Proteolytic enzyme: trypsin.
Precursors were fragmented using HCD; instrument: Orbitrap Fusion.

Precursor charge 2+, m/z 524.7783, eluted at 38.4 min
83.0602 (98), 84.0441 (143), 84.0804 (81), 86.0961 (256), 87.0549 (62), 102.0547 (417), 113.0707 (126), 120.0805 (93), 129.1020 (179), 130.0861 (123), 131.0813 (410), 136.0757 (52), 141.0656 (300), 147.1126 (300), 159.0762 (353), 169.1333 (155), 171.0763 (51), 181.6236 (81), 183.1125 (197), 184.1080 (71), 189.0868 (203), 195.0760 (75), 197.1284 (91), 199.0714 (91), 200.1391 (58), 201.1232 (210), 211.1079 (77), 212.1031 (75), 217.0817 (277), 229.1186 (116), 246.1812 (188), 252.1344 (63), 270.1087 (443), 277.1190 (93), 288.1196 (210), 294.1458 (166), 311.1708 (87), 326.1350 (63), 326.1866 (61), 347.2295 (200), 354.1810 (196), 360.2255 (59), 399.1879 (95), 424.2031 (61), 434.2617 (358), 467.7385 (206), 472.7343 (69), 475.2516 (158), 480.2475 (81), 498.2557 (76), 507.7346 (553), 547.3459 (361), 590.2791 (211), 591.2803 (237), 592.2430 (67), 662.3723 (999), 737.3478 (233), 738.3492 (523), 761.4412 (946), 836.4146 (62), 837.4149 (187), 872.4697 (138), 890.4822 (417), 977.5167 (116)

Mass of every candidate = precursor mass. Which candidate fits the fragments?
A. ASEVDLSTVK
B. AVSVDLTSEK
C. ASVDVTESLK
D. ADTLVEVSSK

The answer is A.

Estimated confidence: confident, 99%
Identified fragments: 147.1126 = y1, 246.1812 = y2, 347.2295 = y3, 434.2617 = y4, 547.3459 = y5, 662.3723 = y6, 761.4412 = y7, 890.4822 = y8, 977.5167 = y9, 159.0762 = b2, 288.1196 = b3, 129.1020 = y1-H2O, 130.0861 = y1-NH3, 872.4697 = y8-H2O, 141.0656 = b2-H2O, 270.1087 = b3-H2O, 131.0813 = a2, 171.0763 = int. ST-H2O, 183.1125 = int. LS-H2O, 189.0868 = int. ST, 199.0714 = int. SE-H2O, 201.1232 = int. LS, 211.1079 = int. EV-H2O, 217.0817 = int. SE, 229.1186 = int. EV, 84.0441 = imm(E-H2O), 84.0804 = imm(K-NH3), 86.0961 = imm(L/I), 102.0547 = imm(E)
Probable second peptide in the scan: NPVFDDNVK, charge 2, m/z 524.26; its peaks: 212.1031 = b2, 311.1708 = b3, 360.2255 = y3, 475.2516 = y4, 590.2791 = y5, 737.3478 = y6, 836.4146 = y7